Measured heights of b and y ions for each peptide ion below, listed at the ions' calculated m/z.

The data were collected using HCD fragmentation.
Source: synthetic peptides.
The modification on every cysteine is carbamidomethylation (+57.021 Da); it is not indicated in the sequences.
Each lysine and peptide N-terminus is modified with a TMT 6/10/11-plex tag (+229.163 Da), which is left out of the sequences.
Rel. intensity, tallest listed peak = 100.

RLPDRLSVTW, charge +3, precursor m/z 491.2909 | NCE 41
<peaks>
• 193.639[62%] (b1++)
• 205.097[100%] (y1)
• 306.145[32%] (y2)
• 356.221[84%] (b4++)
• 386.271[32%] (b1)
• 434.272[32%] (b5++)
• 490.814[18%] (b6++)
• 534.330[52%] (b7++)
• 583.864[18%] (b8++)
• 634.388[8%] (b9++)
• 711.435[44%] (b4)
• 761.430[18%] (y6)
• 973.510[14%] (y8)
• 1067.652[6%] (b7)
• 1086.594[10%] (y9)
</peaks>

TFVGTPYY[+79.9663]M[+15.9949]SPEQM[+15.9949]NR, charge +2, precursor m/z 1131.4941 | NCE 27
<peaks>
• 175.119[10%] (y1)
• 289.162[6%] (y2)
• 331.218[29%] (b1)
• 436.197[5%] (y3)
• 478.286[35%] (b2)
• 564.256[21%] (y4)
• 577.355[78%] (b3)
• 634.376[23%] (b4)
• 735.424[100%] (b5)
• 764.286[7%] (y11++)
• 790.351[18%] (y6)
• 877.383[7%] (y7)
• 995.540[9%] (b7)
• 1238.570[6%] (b8)
• 1267.448[4%] (y9)
• 1385.605[4%] (b9)
• 1472.637[4%] (b10)
• 1527.564[34%] (y11)
• 1628.612[6%] (y12)
• 1685.634[16%] (y13)
• 1698.732[6%] (b12)
• 1784.702[5%] (y14)
• 1931.770[4%] (y15)
</peaks>

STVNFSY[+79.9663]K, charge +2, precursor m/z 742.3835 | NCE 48
<peaks>
• 317.202[75%] (b1)
• 376.276[44%] (y1)
• 418.250[100%] (b2)
• 517.318[35%] (b3)
• 619.305[14%] (y2)
• 631.361[57%] (b4)
• 706.337[19%] (y3)
• 778.430[15%] (b5)
• 853.406[5%] (y4)
• 865.462[9%] (b6)
• 967.449[4%] (y5)
</peaks>

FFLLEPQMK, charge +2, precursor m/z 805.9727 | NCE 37
<peaks>
• 366.717[1%] (y4++)
• 376.276[20%] (y1)
• 377.239[32%] (b1)
• 507.316[17%] (y2)
• 524.307[39%] (b2)
• 635.375[5%] (y3)
• 637.391[47%] (b3)
• 732.428[100%] (y4)
• 750.475[32%] (b4)
• 861.470[21%] (y5)
• 879.518[51%] (b5)
• 974.554[18%] (y6)
• 976.570[2%] (b6)
• 1087.638[10%] (y7)
• 1104.629[4%] (b7)
• 1234.707[10%] (y8)
• 1235.670[7%] (b8)
</peaks>

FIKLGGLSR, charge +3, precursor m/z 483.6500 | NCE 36
<peaks>
• 175.119[59%] (y1)
• 262.151[5%] (y2)
• 375.235[2%] (y3)
• 377.239[25%] (b1)
• 424.294[33%] (b3++)
• 432.257[5%] (y4)
• 480.314[25%] (y7++)
• 480.836[19%] (b4++)
• 489.278[21%] (y5)
• 509.347[19%] (b5++)
• 536.856[38%] (y8++)
• 537.857[100%] (b6++)
• 594.399[56%] (b7++)
• 602.362[17%] (y6)
• 637.915[60%] (b8++)
• 959.620[5%] (y7)
• 1072.704[3%] (y8)
• 1074.708[3%] (b6)
</peaks>

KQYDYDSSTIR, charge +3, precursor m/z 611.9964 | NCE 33
<peaks>
• 175.119[38%] (y1)
• 288.203[3%] (y2)
• 294.218[12%] (b1++)
• 358.247[16%] (b2++)
• 389.251[2%] (y3)
• 439.779[11%] (b3++)
• 476.283[2%] (y4)
• 497.292[82%] (b4++)
• 563.315[51%] (y5)
• 578.824[8%] (b5++)
• 587.428[3%] (b1)
• 636.337[100%] (b6++)
• 678.342[7%] (y6)
• 679.853[10%] (b7++)
• 723.369[20%] (b8++)
• 773.893[32%] (b9++)
• 830.435[13%] (b10++)
• 841.405[35%] (y7)
• 956.432[7%] (y8)
• 1119.495[6%] (y9)
• 1247.554[3%] (y10)
</peaks>

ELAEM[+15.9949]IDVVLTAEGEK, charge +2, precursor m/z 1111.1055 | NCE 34
<peaks>
• 359.213[75%] (b1)
• 376.276[93%] (y1)
• 472.297[65%] (b2)
• 505.318[18%] (y2)
• 543.334[64%] (b3)
• 562.340[100%] (y3)
• 672.377[79%] (b4)
• 691.382[41%] (y4)
• 762.419[58%] (y5)
• 819.412[36%] (b5)
• 863.467[65%] (y6)
• 932.496[22%] (b6)
• 976.551[70%] (y7)
• 1047.523[47%] (b7)
• 1075.620[52%] (y8)
• 1146.591[24%] (b8)
• 1174.688[44%] (y9)
• 1245.660[20%] (b9)
• 1289.715[28%] (y10)
• 1358.744[9%] (b10)
• 1402.799[12%] (y11)
• 1549.834[4%] (y12)
• 1749.914[4%] (y14)
</peaks>

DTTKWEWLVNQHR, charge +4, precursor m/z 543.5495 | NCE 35
<peaks>
• 175.119[13%] (y1)
• 277.643[2%] (y4++)
• 312.178[5%] (y2)
• 327.178[4%] (y5++)
• 345.197[5%] (b1)
• 383.720[1%] (y6++)
• 423.216[2%] (y9+++)
• 440.236[7%] (y3)
• 452.779[33%] (b4++)
• 476.759[1%] (y7++)
• 545.818[30%] (b5++)
• 554.279[37%] (y4)
• 610.340[100%] (b6++)
• 653.348[35%] (y5)
• 703.379[42%] (b7++)
• 759.922[15%] (b8++)
• 766.432[10%] (y6)
• 809.456[1%] (b9++)
• 952.511[4%] (y7)
</peaks>

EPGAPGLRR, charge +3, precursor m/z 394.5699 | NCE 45
<peaks>
• 166.114[2%] (y2++)
• 175.119[83%] (y1)
• 299.693[15%] (y5++)
• 331.220[46%] (y2)
• 335.211[3%] (y6++)
• 359.213[100%] (b1)
• 363.722[3%] (y7++)
• 412.248[5%] (y8++)
• 456.266[22%] (b2)
• 501.326[3%] (y4)
• 513.287[45%] (b3)
• 584.324[6%] (b4)
• 598.378[6%] (y5)
• 669.415[2%] (y6)
• 726.437[4%] (y7)
</peaks>

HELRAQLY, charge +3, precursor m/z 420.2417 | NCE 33
<peaks>
• 182.081[24%] (y1)
• 184.118[4%] (b1++)
• 248.639[2%] (b2++)
• 295.165[3%] (y2)
• 367.229[8%] (b1)
• 382.227[14%] (y6++)
• 383.232[11%] (b4++)
• 418.751[12%] (b5++)
• 482.780[100%] (b6++)
• 496.272[8%] (b2)
• 539.322[9%] (b7++)
• 609.356[2%] (b3)
• 763.446[1%] (y6)
• 964.553[2%] (b6)
</peaks>

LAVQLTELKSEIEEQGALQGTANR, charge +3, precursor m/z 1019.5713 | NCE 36
<peaks>
• 175.119[34%] (y1)
• 289.162[9%] (y2)
• 343.254[85%] (b1)
• 360.199[12%] (y3)
• 414.291[100%] (b2)
• 461.247[6%] (y4)
• 513.360[72%] (b3)
• 518.268[31%] (y5)
• 641.418[64%] (b4)
• 646.327[23%] (y6)
• 727.971[54%] (b9++)
• 754.502[33%] (b5)
• 759.411[19%] (y7)
• 771.487[22%] (b10++)
• 830.448[12%] (y8)
• 836.008[66%] (b11++)
• 855.550[18%] (b6)
• 887.469[41%] (y9)
• 892.550[31%] (b12++)
• 957.072[39%] (b13++)
• 980.518[21%] (y16++)
• 984.593[30%] (b7)
• 1015.528[38%] (y10)
• 1021.593[30%] (b14++)
• 1037.061[33%] (y17++)
• 1085.622[21%] (b15++)
• 1097.677[17%] (b8)
• 1101.582[12%] (y18++)
• 1114.133[20%] (b16++)
• 1144.571[39%] (y11)
• 1149.651[32%] (b17++)
• 1152.106[30%] (y19++)
• 1206.193[14%] (b18++)
• 1208.648[24%] (y20++)
• 1270.223[10%] (b19++)
• 1272.677[28%] (y21++)
• 1273.613[49%] (y12)
• 1322.211[22%] (y22++)
• 1349.257[9%] (b21++)
• 1357.730[38%] (y23++)
• 1386.697[29%] (y13)
• 1441.797[24%] (b23++)
• 1454.935[2%] (b9)
• 1515.740[12%] (y14)
• 1602.772[34%] (y15)
• 1671.009[1%] (b11)
• 1960.030[3%] (y16)
</peaks>